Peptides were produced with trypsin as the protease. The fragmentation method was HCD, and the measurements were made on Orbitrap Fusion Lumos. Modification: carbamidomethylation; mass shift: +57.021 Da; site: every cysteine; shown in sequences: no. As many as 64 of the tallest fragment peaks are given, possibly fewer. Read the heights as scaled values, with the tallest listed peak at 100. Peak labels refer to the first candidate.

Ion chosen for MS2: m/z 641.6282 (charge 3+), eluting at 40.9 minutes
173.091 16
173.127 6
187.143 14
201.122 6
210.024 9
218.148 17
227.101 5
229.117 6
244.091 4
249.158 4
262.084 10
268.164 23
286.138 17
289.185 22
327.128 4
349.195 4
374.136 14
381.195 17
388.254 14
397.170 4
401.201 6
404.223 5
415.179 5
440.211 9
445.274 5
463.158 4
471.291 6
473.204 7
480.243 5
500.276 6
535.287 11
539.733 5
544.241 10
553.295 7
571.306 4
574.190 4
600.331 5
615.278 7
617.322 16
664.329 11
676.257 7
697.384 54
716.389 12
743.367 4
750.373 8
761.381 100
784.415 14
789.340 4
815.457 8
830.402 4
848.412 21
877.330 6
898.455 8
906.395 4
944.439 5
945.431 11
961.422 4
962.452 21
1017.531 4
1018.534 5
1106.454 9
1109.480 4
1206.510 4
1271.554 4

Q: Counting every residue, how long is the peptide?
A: 18 amino acid residues.

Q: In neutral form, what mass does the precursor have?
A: Evaluating 3 × (m/z − 1.00728) gives 1921.863 Da.

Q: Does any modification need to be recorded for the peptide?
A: Yes, the peptide has oxidation on M9 and oxidation on M14.

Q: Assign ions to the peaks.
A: 218.148 = y2+ +AK | 289.185 = y3+ +A | 388.254 = y4+ +V | 535.287 = y5+ +M[Oxidation] | 664.329 = y6+ +E | 761.381 = y7+ +P | 381.195 = y7++ | 848.412 = y8+ +S | 962.452 = y9+ +N | 1109.480 = y10+ +M[Oxidation] | 173.091 = b2+ +AT | 401.201 = b4+ +ID | 571.306 = b6+ +GL | 961.422 = b9+ +ENM[Oxidation] | 201.122 = y2-NH3+ | 471.291 = y5-CH4SO+ | 600.331 = y6-CH4SO+ | 697.384 = y7-CH4SO+ | 743.367 = y7-H2O+ | 349.195 = y7-CH4SO++ | 784.415 = y8-CH4SO+ | 830.402 = y8-H2O+ | 898.455 = y9-CH4SO+ | 944.439 = y9-H2O+ | 945.431 = y9-NH3+ | 1206.510 = y11-NH3+ | 268.164 = b3-H2O+ | 440.211 = b5-H2O+ | 553.295 = b6-H2O+ | 227.101 = internal PE | 229.117 = internal ID | 244.091 = internal EN | 262.084 = internal NM[Oxidation] | 286.138 = internal IDG | 374.136 = internal PEM[Oxidation] | 415.179 = internal DGLE | 463.158 = internal NM[Oxidation]NS | 473.204 = internal PEM[Oxidation]V | 544.241 = internal PEM[Oxidation]VA | 615.278 = internal PEM[Oxidation]VAA

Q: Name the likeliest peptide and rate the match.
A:
1. ATIDGLENM[Oxidation]NSPEM[Oxidation]VAAK - secure, 99%

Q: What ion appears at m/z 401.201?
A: The ion b4+ gives the peak at m/z 401.201; it corresponds to the first 4 residues (ATID), charge 1+.

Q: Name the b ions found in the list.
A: b2, b4, b6 and b9.